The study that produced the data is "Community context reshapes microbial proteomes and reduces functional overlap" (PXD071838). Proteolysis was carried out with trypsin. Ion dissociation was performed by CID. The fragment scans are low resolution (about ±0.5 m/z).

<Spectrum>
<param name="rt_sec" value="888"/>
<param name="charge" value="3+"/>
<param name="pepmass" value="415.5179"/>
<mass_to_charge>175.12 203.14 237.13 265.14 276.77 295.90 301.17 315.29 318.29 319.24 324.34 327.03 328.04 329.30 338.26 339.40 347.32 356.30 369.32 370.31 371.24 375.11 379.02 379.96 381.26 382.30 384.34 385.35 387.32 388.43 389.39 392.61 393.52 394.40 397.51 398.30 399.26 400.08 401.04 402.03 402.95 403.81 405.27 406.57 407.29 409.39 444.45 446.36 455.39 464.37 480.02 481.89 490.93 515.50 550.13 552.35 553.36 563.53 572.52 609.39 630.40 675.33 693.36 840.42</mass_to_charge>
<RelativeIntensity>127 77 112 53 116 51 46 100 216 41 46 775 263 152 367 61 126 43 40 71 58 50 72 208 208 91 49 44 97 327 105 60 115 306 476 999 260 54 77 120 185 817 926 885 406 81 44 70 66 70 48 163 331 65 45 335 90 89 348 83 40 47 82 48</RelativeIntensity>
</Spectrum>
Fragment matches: 237.13 a2 | 265.14 b2 | 276.77 y5^2 | 301.17 y3-17 | 318.29 y3 | 338.26 b6-18^2 | 347.32 b6^2 | 387.32 y4-18 | 402.03 b3 | 405.27 y4 | 464.37 b8^2 | 481.89 y9-18^2 | 490.93 y9^2 | 552.35 y5 | 553.36 y5 isotope | 563.53 y10-18^2 | 572.52 y10^2 | 609.39 y6 | 675.33 b6-18 | 693.36 b6 | 840.42 b7
Rank 1: TYHM(ox)SGFSGNK
Reliability: firm, 99%
Alternatives: n/a
PTMs: oxidation on M4; Molecular formula: C53H77N15O18S; Calculated mass: 1243.5292 Da; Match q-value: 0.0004; Source protein: Arabinogalactan oligomer / maltooligosaccharide transport system substrate-binding protein (SAMN02745229_03142, A0A1M6BE07); Observed mass: 1243.532 Da; Order not fixed by the main ion series: M4-S5, G9-K11